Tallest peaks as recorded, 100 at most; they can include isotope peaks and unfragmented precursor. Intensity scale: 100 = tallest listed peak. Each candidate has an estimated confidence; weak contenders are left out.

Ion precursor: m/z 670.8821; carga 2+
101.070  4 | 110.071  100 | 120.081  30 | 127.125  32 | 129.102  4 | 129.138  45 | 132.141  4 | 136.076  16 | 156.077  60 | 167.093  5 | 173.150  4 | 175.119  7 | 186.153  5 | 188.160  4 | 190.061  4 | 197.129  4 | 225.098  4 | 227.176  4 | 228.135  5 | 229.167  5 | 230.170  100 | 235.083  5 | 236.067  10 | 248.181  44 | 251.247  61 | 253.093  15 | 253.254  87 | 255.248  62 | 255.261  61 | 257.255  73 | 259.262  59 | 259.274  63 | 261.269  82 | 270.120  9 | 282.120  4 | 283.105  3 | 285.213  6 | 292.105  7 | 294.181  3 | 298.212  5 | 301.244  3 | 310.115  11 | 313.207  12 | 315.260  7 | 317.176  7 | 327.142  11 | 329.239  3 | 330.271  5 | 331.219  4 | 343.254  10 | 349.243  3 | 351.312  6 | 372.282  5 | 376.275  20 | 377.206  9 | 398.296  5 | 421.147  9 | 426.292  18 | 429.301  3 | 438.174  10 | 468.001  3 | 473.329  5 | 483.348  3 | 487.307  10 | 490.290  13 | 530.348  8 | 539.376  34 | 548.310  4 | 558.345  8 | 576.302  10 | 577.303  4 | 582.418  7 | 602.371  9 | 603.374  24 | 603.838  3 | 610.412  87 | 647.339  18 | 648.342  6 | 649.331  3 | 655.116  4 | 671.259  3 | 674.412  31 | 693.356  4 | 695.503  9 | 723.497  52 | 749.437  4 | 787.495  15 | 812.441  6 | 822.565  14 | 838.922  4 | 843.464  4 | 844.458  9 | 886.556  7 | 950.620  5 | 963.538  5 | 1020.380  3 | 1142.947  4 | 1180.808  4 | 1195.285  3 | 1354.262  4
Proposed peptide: (+229.16)-M(+15.99)LLALVQGNH, firm
Molecular formula: C56[13C]4H102N15[15N]O16S | Precursor error: +0.9 ppm | Matched intensity: 41% | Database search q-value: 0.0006 | Residues the ladder does not order: none
Peaks accounted for:
imm. Q	101.070
imm. H	110.071
reporter ion	127.125
reporter ion	129.138
y1	156.077
cleaved tag	230.170
y2-NH3	253.093
y2	270.120
y3-NH3	310.115
y3	327.142
b1	377.206
b2-CH4SO	426.292
y4-NH3	438.174
b2	490.290
b3-CH4SO	539.376
b3	603.374
b4-CH4SO	610.412
b4	674.412
b5-CH4SO	723.497
b5	787.495
b6-CH4SO	822.565
b6	886.556
b7-CH4SO	950.620

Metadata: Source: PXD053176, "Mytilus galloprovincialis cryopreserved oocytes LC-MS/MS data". Sample: Mytilus galloprovincialis. The sample: material: oocytes; multiplexed conditions: seawater control, DMSO 1.5 M, ethylene glycol 1.5 M, each cryoprotectant with flash freezing or monitored slow freezing; fraction: 8. Protein digestion was performed with trypsin. MS/MS acquired on LTQ Orbitrap Elite.